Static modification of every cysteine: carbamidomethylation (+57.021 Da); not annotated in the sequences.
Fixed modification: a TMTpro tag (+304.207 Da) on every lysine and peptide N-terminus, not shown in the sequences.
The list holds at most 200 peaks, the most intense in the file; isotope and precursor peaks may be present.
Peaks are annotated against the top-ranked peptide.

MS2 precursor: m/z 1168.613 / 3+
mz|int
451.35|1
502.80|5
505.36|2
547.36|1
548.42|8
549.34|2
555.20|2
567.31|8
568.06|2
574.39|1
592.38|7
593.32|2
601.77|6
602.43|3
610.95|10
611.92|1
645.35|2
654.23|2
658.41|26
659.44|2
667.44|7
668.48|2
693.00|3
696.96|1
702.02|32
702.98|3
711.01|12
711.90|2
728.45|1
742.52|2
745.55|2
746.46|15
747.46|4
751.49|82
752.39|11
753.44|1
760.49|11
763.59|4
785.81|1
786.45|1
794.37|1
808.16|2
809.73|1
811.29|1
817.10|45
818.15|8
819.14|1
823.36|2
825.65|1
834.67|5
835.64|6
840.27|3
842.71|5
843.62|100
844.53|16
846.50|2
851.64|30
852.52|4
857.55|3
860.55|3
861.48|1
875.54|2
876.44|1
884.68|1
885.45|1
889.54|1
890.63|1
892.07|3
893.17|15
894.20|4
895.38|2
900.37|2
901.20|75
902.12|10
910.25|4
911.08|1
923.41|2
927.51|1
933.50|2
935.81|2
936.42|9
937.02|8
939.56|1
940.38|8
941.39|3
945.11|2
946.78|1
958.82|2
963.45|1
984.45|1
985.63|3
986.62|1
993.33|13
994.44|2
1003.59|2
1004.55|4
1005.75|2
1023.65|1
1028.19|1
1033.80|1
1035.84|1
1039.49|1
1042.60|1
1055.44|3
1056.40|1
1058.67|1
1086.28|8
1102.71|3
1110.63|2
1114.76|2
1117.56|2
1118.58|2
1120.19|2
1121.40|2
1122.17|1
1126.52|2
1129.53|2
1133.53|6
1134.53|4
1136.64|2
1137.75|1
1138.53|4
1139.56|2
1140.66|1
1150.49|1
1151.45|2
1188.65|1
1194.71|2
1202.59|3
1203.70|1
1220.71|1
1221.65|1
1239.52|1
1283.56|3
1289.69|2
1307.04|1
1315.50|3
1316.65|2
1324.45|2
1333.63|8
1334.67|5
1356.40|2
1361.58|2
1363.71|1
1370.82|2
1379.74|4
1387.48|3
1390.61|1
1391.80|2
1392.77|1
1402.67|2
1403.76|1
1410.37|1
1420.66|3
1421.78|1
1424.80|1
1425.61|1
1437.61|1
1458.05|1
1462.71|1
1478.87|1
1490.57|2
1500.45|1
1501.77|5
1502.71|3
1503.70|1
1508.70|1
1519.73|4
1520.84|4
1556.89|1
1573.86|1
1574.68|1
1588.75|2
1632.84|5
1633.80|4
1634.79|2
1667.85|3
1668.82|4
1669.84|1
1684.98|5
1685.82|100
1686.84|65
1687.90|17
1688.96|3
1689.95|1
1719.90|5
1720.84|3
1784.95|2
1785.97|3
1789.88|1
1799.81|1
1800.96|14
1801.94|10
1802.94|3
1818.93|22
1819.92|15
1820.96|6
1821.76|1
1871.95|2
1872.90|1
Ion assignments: y2 548.42, y4 746.46, y5 875.54, y7 1117.56, y11++ 751.49, y13 1685.82, y13++ 843.62, y14 1784.95, y14++ 893.17, y15++ 936.42, y18++ 1086.28, b2 505.36, b3 592.38, b6 933.50, b7 1004.55, b8 1133.53, b9++ 610.95, b10 1333.63, b11 1420.66, b11++ 711.01, b12 1519.73, b12++ 760.49, b13 1632.84, b13++ 817.10, b14 1719.90, b14++ 860.55, b15 1818.93, b24++ 1379.74, y5-H2O 857.55, y13-H2O 1667.85, y13-NH3 1668.82, b9-H2O 1202.59, b14-H2O++ 851.64, b15-H2O 1800.96, b15-H2O++ 901.20, y16++ or b17-H2O++ 993.33, y2 iso1 549.34, b3 iso1 593.32, y4 iso1 747.46, y5 iso1 876.44, b7 iso1 1005.75, y7 iso1 1118.58, b8 iso1 1134.53, b9-H2O iso1 1203.70, b10 iso1 1334.67, b11 iso1 1421.78, b12 iso1 1520.84, b13 iso1 1633.80, y13-NH3 iso1 1669.84, y13 iso1 1686.84, b14 iso1 1720.84, y14 iso1 1785.97, b15-H2O iso1 1801.94, b15 iso1 1819.92
Sequence: SLSPEDAESLSVLSVPSPDTANQEPTPK
Estimated confidence: very strong, 99%
Formula: C139[13C]14H249N33[15N]4O55; Calculated monoisotopic mass: 3502.8176 Da; Backbone bonds with an ion: 17 of 27; Measured neutral mass: 3502.817 Da

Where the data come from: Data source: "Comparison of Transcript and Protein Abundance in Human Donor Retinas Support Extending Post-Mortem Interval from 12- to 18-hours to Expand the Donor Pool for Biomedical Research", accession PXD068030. The biological material was derived from Homo sapiens. Conditions of this sample: material: retina (macular punch inferior to fovea); mixed in multiplex: post-mortem interval 12 h and 18 h, 7 donors; fraction: high pH fraction 22% acetonitrile. Cleaved with trypsin. The mass spectrometer used was Orbitrap Eclipse, with CID as the fragmentation method. Expect fragment mass errors of up to 0.5 m/z.